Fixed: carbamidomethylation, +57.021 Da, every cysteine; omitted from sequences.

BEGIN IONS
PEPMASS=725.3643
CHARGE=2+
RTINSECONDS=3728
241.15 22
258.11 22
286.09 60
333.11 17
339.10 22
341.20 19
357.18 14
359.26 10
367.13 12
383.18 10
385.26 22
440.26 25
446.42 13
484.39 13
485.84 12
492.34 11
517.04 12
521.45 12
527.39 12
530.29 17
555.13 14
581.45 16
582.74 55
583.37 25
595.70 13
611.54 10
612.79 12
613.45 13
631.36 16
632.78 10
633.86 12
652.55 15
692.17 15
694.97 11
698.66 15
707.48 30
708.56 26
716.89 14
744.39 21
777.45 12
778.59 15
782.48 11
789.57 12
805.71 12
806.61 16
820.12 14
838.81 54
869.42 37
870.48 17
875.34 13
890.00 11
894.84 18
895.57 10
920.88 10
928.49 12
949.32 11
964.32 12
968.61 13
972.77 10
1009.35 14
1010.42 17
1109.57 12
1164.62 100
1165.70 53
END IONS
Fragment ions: y10 = 1164.62; b2 = 286.09; y10^2+ = 582.74; y10 13C = 1165.70; y7 = 869.42; a2 = 258.11; b6 = 744.39; y7 13C = 870.48; b5 = 581.45; y8 = 968.61; y4 = 492.34; y3-H2O = 359.26; b3 = 383.18
Assignment: WVPVVYVDDMAR
How sure: firm, 99%
Formula: C67H100N16O18S | Monoisotopic mass: 1448.7122 Da | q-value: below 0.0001 | Protein's organism: Cutibacterium granulosum | Order taken from the database: W1-V2, V7-D8, D9-R12

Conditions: The specimen is from Cutibacterium granulosum DSM 20700. Digestion enzyme: trypsin. Fragmentation was carried out by CID, with Orbitrap Fusion Lumos as the instrument. Fragment tolerance: 0.5 m/z.